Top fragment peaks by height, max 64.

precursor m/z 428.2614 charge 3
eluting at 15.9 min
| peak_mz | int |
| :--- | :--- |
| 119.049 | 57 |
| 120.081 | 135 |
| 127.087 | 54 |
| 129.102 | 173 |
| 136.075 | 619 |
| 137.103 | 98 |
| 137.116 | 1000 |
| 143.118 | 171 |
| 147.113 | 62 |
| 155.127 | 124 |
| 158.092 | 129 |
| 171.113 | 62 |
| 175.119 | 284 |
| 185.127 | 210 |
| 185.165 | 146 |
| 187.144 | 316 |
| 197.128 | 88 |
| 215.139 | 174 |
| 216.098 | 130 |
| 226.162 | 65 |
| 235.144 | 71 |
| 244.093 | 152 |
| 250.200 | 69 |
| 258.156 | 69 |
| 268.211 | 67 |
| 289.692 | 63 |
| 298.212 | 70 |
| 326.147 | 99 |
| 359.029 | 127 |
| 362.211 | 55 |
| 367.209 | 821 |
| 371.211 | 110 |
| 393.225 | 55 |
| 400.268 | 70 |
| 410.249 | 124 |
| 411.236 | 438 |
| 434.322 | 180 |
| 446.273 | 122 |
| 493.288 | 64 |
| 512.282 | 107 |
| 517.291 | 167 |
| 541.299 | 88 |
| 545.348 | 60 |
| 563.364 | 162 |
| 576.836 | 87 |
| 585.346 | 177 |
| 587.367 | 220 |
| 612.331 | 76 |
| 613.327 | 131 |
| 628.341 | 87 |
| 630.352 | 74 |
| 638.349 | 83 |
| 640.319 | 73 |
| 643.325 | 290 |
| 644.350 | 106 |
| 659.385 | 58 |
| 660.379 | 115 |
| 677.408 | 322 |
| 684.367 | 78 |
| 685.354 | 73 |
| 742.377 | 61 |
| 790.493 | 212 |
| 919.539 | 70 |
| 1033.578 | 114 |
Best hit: LK(+8.01)NELNELR(+10.01)K(+8.01) (99%)
Formula: C36[13C]18H97N9[15N]8O17
Calculated monoisotopic mass: 1281.7615 Da
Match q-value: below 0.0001
Protein's organism: Homo sapiens
Neutral mass: 1281.762 Da
Residues whose order the peaks leave open: L8-R9
Annotated peaks:
- 137.116: y1-H2O
- 677.408: y5
- 790.493: y6
- 434.322: y3
- 585.346: y9++
- 517.291: y8++
- 563.364: y4
- 155.127: y1
- 660.379: y5-NH3
- 1033.578: y8
- 576.836: y9-NH3++
- 919.539: y7
- 250.200: b2
- 493.288: b4
- 545.348: y4-H2O

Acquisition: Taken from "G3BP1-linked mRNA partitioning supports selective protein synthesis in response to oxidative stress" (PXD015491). Sampled organism(s): Homo sapiens. Peptides were produced with trypsin as the protease. Note that the data were acquired on Orbitrap Fusion Lumos with HCD fragmentation.